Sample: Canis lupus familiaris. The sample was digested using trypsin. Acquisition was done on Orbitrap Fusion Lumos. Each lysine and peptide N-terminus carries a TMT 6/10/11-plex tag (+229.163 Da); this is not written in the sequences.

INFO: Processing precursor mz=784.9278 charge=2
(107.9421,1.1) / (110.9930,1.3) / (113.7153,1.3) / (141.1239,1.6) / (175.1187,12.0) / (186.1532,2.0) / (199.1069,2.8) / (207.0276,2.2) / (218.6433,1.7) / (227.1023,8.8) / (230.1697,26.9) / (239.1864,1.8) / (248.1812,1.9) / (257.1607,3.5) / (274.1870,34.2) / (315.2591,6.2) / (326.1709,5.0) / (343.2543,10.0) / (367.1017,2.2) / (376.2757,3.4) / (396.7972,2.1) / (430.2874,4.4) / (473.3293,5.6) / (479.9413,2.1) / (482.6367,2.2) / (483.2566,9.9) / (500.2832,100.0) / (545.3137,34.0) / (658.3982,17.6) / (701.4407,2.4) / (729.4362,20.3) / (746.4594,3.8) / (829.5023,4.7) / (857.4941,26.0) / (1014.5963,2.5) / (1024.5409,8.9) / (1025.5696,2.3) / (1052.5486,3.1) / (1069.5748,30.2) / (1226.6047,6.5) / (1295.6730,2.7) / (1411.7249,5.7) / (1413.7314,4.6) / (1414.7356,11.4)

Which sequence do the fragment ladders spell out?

The precursor sits at m/z 784.9278 with charge 2+, so the neutral mass is 1567.841 Da.

y series, reading in from the C-terminus, initial value water plus a proton (19.018):
y1 175.1187: +156.1009 = R
y2 274.1870: +99.0683 = V
y4 500.2832: +226.0962 = a gap consistent with E + P
y? 1024.5409: +524.2577 = a gap (residues unknown)
y? 1226.6047: +202.0638 = a gap consistent with A + M, or C + V, or D + S
Subtract the last y ion from the whole peptide (MH+): 342.24 = L/I with the terminal +229.16

b series, N-terminal residue first, counted from a proton (1.007):
b1 343.2543: +342.2470 = L/I with the terminal +229.16
b2 430.2874: +87.0331 = S
b3 545.3137: +115.0263 = D
b4 658.3982: +113.0845 = L/I
b5 729.4362: +71.0380 = A
b6 857.4941: +128.0579 = Q
b8 1069.5748: +212.0807 = a gap consistent with D + P
b10 1295.6730: +226.0982 = a gap consistent with E + P
(MH+ - H2O) less the final b ion: 255.16 = a gap consistent with R + V

What the steps support is LSDLAQ(212.0807 Da)(226.0982 Da)VR; they leave the rest open. L stands for leucine or isoleucine, which have the same mass.

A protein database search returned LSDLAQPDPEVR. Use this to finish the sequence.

212.0807 Da is PD, whose residues add up to 212.080.
226.0982 Da is PE, whose residues add up to 226.095.
Total: 1567.841 Da calculated, 1567.841 Da from the precursor.

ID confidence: 0.99
Identified fragments: 175.1187: y(1); 274.1870: y(2); 500.2832: y(4); 1024.5409: y(9); 1226.6047: y(11); 343.2543: b(1); 430.2874: b(2); 545.3137: b(3); 658.3982: b(4); 729.4362: b(5); 857.4941: b(6); 1069.5748: b(8); 1295.6730: b(10); 257.1607: y(2)-NH3; 483.2566: y(4)-NH3; 1052.5486: b(8)-NH3; 315.2591: a(1); 701.4407: a(5); 829.5023: a(6); 199.1069: internal PE-CO; 227.1023: internal PE; 326.1709: internal PEV; 230.1697: intact tag